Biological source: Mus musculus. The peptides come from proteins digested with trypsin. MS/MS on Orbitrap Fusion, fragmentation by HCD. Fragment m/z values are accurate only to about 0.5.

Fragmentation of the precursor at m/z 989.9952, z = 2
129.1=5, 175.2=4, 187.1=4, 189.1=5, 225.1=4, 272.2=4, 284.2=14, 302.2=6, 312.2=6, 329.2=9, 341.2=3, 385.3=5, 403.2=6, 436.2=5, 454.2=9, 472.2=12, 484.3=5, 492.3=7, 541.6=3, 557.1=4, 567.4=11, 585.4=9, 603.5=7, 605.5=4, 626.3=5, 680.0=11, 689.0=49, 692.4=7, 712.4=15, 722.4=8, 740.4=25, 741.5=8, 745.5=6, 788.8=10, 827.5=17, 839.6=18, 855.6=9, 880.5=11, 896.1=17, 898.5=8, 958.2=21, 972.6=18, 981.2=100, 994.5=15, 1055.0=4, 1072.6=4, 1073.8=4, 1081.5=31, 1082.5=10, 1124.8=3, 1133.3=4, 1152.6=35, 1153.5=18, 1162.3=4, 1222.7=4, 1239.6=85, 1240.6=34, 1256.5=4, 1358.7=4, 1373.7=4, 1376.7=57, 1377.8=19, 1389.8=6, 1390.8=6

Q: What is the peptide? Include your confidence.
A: TSLTSLHSASSNTSLYGPR, probability 99%

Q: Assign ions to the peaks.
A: 175.2 is y1; 272.2 is y2; 329.2 is y3; 492.3 is y4; 605.5 is y5; 692.4 is y6; 994.5 is y9; 1081.5 is y10; 1152.6 is y11; 1239.6 is y12; 1376.7 is y13; 689.0 is y13++; 745.5 is y14++; 788.8 is y15++; 839.6 is y16++; 896.1 is y17++; 189.1 is b2; 302.2 is b3; 403.2 is b4; 603.5 is b6; 740.4 is b7; 827.5 is b8; 898.5 is b9; 1072.6 is b11; 312.2 is y3-NH3; 1222.7 is y12-NH3; 1358.7 is y13-H2O; 680.0 is y13-H2O++; 284.2 is b3-H2O; 385.3 is b4-H2O; 472.2 is b5-H2O; 585.4 is b6-H2O; 722.4 is b7-H2O; 880.5 is b9-H2O; 712.4 is a7; 981.2 is precursor-H2O++; 741.5 is b7 M+1; 1073.8 is b11 M+1; 1082.5 is y10 M+1; 1153.5 is y11 M+1; 1240.6 is y12 M+1; 1377.8 is y13 M+1

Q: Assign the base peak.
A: You are looking at precursor-H2O++ at m/z 981.2, which corresponds to the whole peptide after loss of water.

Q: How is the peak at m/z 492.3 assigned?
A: Peak at m/z 492.3, assigned y4: the last 4 residues (YGPR), charge 1+.

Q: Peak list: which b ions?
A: b2, b3, b4, b6, b7, b8, b9 and b11.

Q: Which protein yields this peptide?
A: SH3KBP1-binding protein 1 (Shkbp1, Q6P7W2), residues 624 to 642.